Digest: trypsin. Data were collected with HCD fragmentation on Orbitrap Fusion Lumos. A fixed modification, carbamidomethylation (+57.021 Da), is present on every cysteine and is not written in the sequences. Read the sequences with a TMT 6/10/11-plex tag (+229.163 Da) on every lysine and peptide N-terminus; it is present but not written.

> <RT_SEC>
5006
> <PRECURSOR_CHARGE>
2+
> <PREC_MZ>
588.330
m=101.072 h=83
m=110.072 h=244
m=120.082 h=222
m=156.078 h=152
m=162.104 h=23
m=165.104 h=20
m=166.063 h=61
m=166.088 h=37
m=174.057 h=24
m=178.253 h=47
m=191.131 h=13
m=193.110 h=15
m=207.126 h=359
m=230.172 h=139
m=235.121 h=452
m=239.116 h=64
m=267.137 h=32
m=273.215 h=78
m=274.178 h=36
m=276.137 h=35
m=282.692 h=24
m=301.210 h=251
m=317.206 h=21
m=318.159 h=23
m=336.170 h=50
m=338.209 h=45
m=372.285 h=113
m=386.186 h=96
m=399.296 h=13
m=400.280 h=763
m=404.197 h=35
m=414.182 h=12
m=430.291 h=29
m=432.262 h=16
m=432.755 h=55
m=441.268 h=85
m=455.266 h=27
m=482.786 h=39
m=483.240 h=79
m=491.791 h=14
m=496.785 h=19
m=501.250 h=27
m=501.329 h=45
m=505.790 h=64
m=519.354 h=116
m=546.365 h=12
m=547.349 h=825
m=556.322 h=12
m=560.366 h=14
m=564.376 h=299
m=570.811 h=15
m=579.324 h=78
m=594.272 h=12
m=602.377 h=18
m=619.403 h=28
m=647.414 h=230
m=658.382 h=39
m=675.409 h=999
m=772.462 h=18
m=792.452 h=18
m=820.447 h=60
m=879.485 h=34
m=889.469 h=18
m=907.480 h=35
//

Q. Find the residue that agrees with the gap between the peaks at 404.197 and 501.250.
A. The observed gap, 97.053, agrees with the residue mass of proline (P), 97.053.

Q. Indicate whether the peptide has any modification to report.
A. No.

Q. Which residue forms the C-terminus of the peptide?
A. Phenylalanine, F.

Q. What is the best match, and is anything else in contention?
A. AVFQPHTF, confident, 99%

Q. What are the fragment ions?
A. imm(Q) at 101.072, imm(H) at 110.072, imm(F) at 120.082, y1 at 166.088, internal PH-CO at 207.126, intact tag at 230.172, internal PH at 235.121, internal HT at 239.116, y2 at 267.137, a1 at 273.215, internal FQ at 276.137, b1 at 301.210, internal PHT-H2O at 318.159, internal PHT at 336.170, a2 at 372.285, y3-H2O at 386.186, b2 at 400.280, y3 at 404.197, b6++ at 455.266, y4-H2O at 483.240, b7-H2O++ at 496.785, y4 at 501.250, b7++ at 505.790, a3 at 519.354, b3 at 547.349, p-H2O++ at 579.324, a4 at 647.414, b4-NH3 at 658.382, b4 at 675.409, b5 at 772.462